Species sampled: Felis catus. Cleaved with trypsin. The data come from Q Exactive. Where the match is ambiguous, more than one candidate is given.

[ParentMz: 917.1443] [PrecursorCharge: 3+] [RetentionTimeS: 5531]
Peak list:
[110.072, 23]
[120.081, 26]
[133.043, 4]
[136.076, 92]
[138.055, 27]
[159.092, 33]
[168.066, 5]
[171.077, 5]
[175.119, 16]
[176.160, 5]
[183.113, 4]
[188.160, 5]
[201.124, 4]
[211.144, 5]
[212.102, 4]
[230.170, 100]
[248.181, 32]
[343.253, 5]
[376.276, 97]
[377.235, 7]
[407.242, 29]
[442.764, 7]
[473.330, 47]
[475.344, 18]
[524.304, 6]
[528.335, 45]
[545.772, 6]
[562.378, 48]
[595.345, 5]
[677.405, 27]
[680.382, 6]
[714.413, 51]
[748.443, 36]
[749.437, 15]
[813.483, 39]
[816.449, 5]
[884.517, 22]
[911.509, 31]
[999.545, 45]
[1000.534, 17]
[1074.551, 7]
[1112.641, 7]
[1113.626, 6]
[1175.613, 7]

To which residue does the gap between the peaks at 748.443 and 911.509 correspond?
Measured gap 163.066 versus residue mass 163.063: a match to tyrosine (Y).

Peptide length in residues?
22 residues in total.

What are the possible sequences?
[TMT6plex]-GLQWVADISSSGGSTYYADSVK[TMT6plex]
Match probability: 0.99

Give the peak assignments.
y1 +K[TMT6plex] at 376.276 | y2 +V at 475.344 | y3 +S at 562.378 | y4 +D at 677.405 | y5 +A at 748.443 | y6 +Y at 911.509 | y8 +TY at 1175.613 | b3 +[TMT6plex]-GLQ at 528.335 | b4 +W at 714.413 | b5 +V at 813.483 | b6 +A at 884.517 | b7 +D at 999.545 | b8 +I at 1112.641 | int(IS-H2O) at 183.113 | int(IS) at 201.124 | imm Y at 136.076 | imm W at 159.092 | whole tag at 230.170

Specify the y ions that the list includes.
y1, y2, y3, y4, y5, y6 and y8.

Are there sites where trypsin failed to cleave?
None.

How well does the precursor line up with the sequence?
m/z calculated: 917.1410. Resulting error: +3.6 ppm.